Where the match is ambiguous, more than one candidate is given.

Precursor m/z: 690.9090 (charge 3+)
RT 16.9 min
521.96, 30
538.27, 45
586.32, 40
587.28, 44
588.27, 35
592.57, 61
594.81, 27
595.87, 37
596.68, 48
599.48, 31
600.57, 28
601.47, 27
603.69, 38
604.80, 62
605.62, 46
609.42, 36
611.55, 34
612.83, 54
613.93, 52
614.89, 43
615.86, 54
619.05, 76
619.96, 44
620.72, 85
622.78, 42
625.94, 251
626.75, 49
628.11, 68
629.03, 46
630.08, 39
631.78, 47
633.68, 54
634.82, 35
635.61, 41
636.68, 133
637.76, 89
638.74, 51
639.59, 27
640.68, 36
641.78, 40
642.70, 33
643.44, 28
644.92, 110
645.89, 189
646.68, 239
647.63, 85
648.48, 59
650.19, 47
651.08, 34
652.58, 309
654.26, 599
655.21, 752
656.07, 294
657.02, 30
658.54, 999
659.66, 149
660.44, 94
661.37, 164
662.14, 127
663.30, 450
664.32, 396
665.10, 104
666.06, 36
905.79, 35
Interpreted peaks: 586.32 b5+ | 658.54 p-H3PO4+++
Top candidate: RSDVQEES[+79.9663]EGS[+79.9663]DTDDNK
P(correct): 40%
Not ruled out: RSDVQEES[+79.9663]EGSDT[+79.9663]DDNK - 20%; RS[+79.9663]DVQEESEGS[+79.9663]DTDDNK - 15%; RSDVQEESEGS[+79.9663]DT[+79.9663]DDNK - 5%
Too few site-determining ions to place the modification firmly.
Observed mass: 2069.705 Da

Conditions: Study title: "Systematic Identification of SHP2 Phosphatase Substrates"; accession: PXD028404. Source species: Homo sapiens. Sample conditions: strain: HEK293 SHP2 knockout; material: cells; genotype: SHP2 C459S/D425A substrate-trapping mutant; treatment: EGF; extract: global, PT66 phosphotyrosine antibody and PolyMAC enrichment. The proteins were cleaved with trypsin. Measured on LTQ Orbitrap Velos (CID). Fragment m/z values are accurate only to about 0.5.